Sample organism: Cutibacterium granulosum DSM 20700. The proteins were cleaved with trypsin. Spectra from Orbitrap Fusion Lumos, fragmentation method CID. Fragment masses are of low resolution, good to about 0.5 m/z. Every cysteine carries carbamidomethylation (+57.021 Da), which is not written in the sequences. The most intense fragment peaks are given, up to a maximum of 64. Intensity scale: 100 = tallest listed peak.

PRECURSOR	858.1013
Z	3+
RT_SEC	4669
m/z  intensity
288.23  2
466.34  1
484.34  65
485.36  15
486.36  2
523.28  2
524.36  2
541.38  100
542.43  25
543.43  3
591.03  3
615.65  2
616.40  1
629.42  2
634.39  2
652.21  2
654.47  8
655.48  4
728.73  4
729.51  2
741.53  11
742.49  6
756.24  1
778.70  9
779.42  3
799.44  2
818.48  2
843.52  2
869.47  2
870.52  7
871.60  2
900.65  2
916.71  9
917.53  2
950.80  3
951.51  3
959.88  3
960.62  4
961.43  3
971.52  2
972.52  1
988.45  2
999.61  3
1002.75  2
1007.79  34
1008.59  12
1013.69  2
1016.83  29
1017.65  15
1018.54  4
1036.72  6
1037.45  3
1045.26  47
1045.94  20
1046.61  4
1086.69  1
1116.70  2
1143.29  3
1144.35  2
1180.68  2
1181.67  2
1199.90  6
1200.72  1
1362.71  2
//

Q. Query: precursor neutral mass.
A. 2571.282 Da. Working: subtract the proton mass 1.00728 from the m/z, then multiply by 3.

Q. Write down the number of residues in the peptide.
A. It has 23 residues.

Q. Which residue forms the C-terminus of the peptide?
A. It is arginine (R).

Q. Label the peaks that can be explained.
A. 484.34 y4, 541.38 y5 +G, 654.47 y6 +L, 741.53 y7 +S, 870.52 y8 +E, 1017.65 y9 +F, 591.03 b11++, 728.73 b13++ +FE, 778.70 b14++ +V, 916.71 b16++ +FE, 959.88 b17++ +S, 1016.83 b18++ +L, 1045.26 b19++ +G, 1143.29 b21++ +PV, 1199.90 b22++ +L, 999.61 y9-H2O, 1007.79 b18-H2O++, 485.36 y4 isotope, 542.43 y5 isotope, 742.49 y7 isotope, 871.60 y8 isotope, 1018.54 y9 isotope

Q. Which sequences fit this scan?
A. NPGEAEFHQAVFEVFESLGPVLR
Match probability: 99%

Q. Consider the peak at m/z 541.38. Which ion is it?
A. The peak at m/z 541.38 is y5: the last 5 residues (GPVLR), charge 1+.

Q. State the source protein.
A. Glutamate dehydrogenase (H641_08250, U1GB31), residues 16 to 38; the same sequence is also encoded elsewhere (other genes: 1).